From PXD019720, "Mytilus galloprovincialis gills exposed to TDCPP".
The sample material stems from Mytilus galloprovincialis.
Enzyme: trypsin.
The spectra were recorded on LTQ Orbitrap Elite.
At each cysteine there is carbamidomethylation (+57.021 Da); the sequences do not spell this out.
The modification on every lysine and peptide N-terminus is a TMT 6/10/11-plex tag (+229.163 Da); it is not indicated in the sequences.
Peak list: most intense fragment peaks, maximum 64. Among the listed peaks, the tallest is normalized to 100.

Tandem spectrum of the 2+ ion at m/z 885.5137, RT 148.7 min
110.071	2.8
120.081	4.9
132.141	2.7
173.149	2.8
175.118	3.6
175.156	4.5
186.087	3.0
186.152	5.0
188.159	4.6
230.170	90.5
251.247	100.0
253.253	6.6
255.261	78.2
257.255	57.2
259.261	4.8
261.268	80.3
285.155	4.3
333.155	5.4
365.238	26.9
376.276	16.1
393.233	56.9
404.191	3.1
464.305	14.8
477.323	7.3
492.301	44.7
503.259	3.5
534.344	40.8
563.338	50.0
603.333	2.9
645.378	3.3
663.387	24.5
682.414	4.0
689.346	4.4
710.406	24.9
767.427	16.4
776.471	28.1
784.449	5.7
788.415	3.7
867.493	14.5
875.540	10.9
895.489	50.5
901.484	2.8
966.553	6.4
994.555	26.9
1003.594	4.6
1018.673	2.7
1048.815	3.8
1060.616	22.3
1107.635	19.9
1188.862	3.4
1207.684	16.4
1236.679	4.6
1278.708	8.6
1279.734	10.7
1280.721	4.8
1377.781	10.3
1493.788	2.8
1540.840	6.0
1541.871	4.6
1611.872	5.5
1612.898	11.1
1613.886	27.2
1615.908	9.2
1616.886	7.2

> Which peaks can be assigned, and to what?
| m/z | ion |
|---|---|
| 120.081 | imm. F |
| 186.087 | internal GQ |
| 230.170 | cleaved tag |
| 285.155 | internal GQV |
| 333.155 | internal FGQ |
| 365.238 | a_1 |
| 376.276 | y_1 |
| 393.233 | b_1 |
| 404.191 | internal AFGQ |
| 464.305 | a_2 |
| 477.323 | y_2 |
| 492.301 | b_2 |
| 534.344 | y_3 |
| 563.338 | b_3 |
| 645.378 | y_4-H2O |
| 663.387 | y_4 |
| 682.414 | a_4 |
| 710.406 | b_4 |
| 767.427 | b_5 |
| 776.471 | y_5 |
| 867.493 | a_6 |
| 875.540 | y_6 |
| 895.489 | b_6 |
| 994.555 | b_7 |
| 1003.594 | y_7 |
| 1060.616 | y_8 |
| 1107.635 | b_8 |
| 1207.684 | y_9 |
| 1236.679 | b_9 |
| 1377.781 | y_11 |

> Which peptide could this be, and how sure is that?
YVAFGQVIEGTK (prob. 0.99)

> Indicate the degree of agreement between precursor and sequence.
The calculated m/z comes out at 885.5137, for an error of 0.0 ppm.

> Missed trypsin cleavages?
Missed cleavages: none.

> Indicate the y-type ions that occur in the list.
y1, y2, y3, y4, y5, y6, y7, y8, y9 and y11.